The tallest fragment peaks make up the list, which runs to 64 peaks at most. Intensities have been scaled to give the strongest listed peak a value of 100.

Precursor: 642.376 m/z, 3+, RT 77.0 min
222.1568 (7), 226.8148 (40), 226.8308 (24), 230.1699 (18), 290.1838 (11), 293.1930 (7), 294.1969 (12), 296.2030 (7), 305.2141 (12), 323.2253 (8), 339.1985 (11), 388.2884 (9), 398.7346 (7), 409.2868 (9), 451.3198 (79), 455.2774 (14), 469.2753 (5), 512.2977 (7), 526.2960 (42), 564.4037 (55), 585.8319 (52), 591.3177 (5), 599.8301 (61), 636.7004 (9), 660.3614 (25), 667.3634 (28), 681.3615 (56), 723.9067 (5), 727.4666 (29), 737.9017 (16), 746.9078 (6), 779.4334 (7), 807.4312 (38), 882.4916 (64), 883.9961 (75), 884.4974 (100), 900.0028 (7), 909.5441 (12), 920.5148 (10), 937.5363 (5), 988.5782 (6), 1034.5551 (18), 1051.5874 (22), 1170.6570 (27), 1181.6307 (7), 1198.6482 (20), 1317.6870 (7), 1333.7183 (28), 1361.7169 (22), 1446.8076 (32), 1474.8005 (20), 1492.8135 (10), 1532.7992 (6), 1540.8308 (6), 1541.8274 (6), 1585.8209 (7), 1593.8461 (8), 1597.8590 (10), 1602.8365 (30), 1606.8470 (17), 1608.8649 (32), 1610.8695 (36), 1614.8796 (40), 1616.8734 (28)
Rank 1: [TMTpro]-SREFINFYLK[TMTpro]
Confidence in the match: 99%
Intensity explained: 47%; Bond coverage: 6 of 9; Protein match: diguanylate cyclase (Bd1434, Q6MN29); Observed mass: 1924.106 Da; Order not fixed by the main ion series: S1-E3, F4-I5
Ions assigned: 451.3198 -> y1; 564.4037 -> y2; 727.4666 -> y3; 988.5782 -> y5; 339.1985 -> b3++; 937.5363 -> b5; 469.2753 -> b5++; 1051.5874 -> b6; 526.2960 -> b6++; 1198.6482 -> b7; 599.8301 -> b7++; 1361.7169 -> b8; 681.3615 -> b8++; 1474.8005 -> b9; 737.9017 -> b9++; 660.3614 -> b3-NH3; 807.4312 -> b4-NH3; 920.5148 -> b5-NH3; 1034.5551 -> b6-NH3; 1181.6307 -> b7-NH3; 591.3177 -> b7-NH3++; 909.5441 -> a5; 1170.6570 -> a7; 1333.7183 -> a8; 1446.8076 -> a9; 636.7004 -> parent-NH3+++; 305.2141 -> intact tag

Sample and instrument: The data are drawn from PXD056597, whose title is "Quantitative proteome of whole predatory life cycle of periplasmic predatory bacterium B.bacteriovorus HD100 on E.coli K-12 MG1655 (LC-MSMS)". Taxon: Bdellovibrio bacteriovorus HD100. Conditions of this sample: strain: HD100 and K-12 MG1655; material: cell pellet; genotype: wild type; medium: Ca/HEPES buffer. Digested with trypsin. Mass spectrometer used: Orbitrap Fusion Lumos.